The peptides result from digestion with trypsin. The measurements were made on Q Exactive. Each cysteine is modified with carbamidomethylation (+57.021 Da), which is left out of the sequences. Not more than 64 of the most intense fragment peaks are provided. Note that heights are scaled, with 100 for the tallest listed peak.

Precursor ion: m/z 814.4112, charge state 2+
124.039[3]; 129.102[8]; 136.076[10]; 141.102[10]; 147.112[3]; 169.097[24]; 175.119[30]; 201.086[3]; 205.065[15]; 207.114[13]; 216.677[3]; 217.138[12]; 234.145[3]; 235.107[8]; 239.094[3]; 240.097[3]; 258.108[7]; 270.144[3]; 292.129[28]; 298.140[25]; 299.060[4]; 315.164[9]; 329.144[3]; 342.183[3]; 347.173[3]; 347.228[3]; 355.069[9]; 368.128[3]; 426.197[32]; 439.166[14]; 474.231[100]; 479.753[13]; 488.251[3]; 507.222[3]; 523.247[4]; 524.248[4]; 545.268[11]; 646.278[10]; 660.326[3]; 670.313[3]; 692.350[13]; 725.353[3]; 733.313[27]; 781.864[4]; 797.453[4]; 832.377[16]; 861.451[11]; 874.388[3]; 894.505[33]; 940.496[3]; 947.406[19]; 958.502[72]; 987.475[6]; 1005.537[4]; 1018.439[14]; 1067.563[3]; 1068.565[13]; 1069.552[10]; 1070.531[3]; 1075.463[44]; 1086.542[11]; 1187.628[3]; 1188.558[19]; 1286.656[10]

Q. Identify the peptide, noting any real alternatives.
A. MLPAEQPPAM(+15.99)AQLSK - confident, 99%

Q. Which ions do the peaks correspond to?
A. 129.102 = y1-H2O | 147.112 = y1 | 217.138 = a2 | 234.145 = y2 | 298.140 = internal PAE | 329.144 = internal AEQ | 342.183 = b3 | 347.228 = y3 | 426.197 = internal PAEQ | 479.753 = y9++ | 523.247 = internal PAEQP | 524.248 = b5-H2O | 670.313 = b6 | 692.350 = y13++ | 797.453 = y8-CH4SO | 861.451 = y8 | 894.505 = y9-CH4SO | 940.496 = y9-H2O | 958.502 = y9 | 1286.656 = y12
Likely interfering peptide: AYGM(+15.99)LGADVSGDPSDR/2 at m/z 813.86, with 175.119 = y1 | 235.107 = b2 | 292.129 = b3 | 439.166 = b4 | 474.231 = y4 | 646.278 = y6 | 733.313 = y7 | 832.377 = y8 | 947.406 = y9 | 1018.439 = y10 | 1075.463 = y11